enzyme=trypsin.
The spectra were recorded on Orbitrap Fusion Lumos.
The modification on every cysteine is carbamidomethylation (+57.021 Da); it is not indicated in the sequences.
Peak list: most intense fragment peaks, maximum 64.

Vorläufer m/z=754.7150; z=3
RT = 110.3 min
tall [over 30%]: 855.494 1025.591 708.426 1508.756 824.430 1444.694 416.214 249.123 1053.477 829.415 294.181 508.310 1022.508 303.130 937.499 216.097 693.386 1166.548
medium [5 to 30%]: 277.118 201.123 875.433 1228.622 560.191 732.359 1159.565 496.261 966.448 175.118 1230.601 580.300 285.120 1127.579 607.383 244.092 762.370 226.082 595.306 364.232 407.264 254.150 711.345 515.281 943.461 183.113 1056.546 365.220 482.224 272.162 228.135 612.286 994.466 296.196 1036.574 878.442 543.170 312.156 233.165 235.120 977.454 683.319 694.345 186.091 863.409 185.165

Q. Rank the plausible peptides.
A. SSQLVSQDNDYGLFTVTLFK (secure)

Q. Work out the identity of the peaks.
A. y2 = 294.181; y3 = 407.264; y4 = 508.310; y5 = 607.383; y6 = 708.426; y7 = 855.494; y9 = 1025.591; b3 = 303.130; b4 = 416.214; b5 = 515.281; b3-H2O = 285.120

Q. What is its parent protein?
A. V-type proton ATPase subunit C (g.38408, A0A1B6EYU4, Cuerna arida), residues 212 to 231.

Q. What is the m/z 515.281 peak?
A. The peak at m/z 515.281 belongs to b5, i.e. the first 5 residues (SSQLV), charge 1+.

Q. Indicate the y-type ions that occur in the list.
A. y2, y3, y4, y5, y6, y7 and y9.